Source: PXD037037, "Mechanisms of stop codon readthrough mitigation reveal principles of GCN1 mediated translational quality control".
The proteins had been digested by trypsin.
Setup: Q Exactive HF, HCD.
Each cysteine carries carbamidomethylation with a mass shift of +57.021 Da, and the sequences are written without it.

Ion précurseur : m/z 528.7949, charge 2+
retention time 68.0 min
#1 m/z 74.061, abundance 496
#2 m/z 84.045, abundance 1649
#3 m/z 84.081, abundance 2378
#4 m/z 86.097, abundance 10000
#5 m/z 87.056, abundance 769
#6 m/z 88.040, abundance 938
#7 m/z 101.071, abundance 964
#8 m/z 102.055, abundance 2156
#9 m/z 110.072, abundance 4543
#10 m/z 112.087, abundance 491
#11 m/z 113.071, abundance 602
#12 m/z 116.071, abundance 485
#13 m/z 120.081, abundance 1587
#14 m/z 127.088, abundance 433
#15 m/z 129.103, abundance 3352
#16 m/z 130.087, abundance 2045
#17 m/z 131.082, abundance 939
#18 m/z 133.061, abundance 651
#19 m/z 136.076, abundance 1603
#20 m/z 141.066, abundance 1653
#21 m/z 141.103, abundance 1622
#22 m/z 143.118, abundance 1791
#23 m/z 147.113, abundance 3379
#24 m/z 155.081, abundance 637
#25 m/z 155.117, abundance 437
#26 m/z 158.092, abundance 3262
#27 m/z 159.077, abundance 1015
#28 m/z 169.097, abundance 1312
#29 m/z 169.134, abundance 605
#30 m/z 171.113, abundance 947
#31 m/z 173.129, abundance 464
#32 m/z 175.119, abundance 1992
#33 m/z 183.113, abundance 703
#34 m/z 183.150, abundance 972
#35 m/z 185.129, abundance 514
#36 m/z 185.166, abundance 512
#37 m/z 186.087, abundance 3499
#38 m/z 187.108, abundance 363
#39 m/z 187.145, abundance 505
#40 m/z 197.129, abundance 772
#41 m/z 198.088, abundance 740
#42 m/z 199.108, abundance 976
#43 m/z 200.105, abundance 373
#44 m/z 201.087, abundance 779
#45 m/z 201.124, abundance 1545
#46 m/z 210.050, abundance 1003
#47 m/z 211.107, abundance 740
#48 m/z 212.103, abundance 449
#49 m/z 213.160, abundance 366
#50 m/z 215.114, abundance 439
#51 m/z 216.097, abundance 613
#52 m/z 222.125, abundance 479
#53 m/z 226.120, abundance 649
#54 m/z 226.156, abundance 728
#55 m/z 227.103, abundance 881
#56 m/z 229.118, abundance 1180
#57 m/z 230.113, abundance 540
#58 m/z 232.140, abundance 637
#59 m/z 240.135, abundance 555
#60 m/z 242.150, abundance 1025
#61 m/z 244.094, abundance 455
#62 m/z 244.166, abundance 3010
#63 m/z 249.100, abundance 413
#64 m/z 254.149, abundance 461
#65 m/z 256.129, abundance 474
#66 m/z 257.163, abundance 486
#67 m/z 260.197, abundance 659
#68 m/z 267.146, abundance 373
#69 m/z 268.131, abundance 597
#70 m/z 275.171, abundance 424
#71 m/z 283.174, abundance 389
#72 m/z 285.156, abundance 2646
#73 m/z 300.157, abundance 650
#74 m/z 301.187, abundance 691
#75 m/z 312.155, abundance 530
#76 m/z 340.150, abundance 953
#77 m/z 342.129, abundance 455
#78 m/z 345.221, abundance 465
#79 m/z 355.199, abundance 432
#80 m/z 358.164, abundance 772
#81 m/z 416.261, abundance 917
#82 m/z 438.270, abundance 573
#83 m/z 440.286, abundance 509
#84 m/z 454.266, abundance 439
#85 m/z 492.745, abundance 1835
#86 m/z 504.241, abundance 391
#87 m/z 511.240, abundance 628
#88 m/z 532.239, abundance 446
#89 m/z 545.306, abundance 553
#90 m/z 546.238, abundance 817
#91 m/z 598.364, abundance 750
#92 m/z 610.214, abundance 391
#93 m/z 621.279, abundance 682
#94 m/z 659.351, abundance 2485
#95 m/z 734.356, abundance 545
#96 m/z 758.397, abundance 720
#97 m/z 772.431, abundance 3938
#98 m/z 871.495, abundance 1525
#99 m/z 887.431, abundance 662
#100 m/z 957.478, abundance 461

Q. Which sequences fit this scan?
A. NAVLNEAIGR (99%)

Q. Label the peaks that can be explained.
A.
86.097 Imm-L/I
772.431 y7
186.087 b2
158.092 a2
285.156 b3
659.351 y6
102.055 Imm-E
175.119 y1
84.045 Imm-E-H2O
871.495 y8
242.150 internal-AIG
416.261 y4
87.056 a1
232.140 y2
268.131 b3-NH3
545.306 y5
112.087 Imm-R-NH3
257.163 a3
345.221 y3
215.114 y2-NH3
267.146 b3-H2O